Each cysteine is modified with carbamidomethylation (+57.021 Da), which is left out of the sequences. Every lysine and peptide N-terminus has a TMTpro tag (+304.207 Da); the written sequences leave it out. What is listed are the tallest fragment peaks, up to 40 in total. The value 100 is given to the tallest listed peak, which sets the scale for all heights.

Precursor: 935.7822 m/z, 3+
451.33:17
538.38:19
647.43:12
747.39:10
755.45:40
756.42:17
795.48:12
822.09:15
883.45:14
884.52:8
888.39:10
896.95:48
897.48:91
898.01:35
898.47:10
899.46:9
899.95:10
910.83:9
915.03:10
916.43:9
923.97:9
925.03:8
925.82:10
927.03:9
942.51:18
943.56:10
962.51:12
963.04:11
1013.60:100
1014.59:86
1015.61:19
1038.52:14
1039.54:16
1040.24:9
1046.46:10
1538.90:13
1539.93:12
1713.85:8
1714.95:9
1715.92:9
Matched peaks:
451.33,y1
538.38,y2
755.45,y4
756.42,y4 M+1
795.48,b4
883.45,y5
884.52,y5 M+1
888.39,y13-NH3^2+ or y13-H2O^2+
896.95,y13^2+
942.51,b5
943.56,b5 M+1
1013.60,b6
1046.46,y6
Putative IDs:
  IDFDFAPGSFDDQYQGCSK - 90%
Mods: only the fixed ones
Mass error: -0.0 ppm
Explained intensity: 40%
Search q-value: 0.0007
Neutral mass: 2804.325 Da

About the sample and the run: The sample was taken from Macaca mulatta. The sample: run type: fraction series; material: seminal fluid; mixed conditions: pre-THC, moderate THC, heavy THC and post-discontinuation samples plus pooled reference. Digest: trypsin. Spectra were acquired on Orbitrap Fusion. Fragment m/z values are accurate only to about 0.5.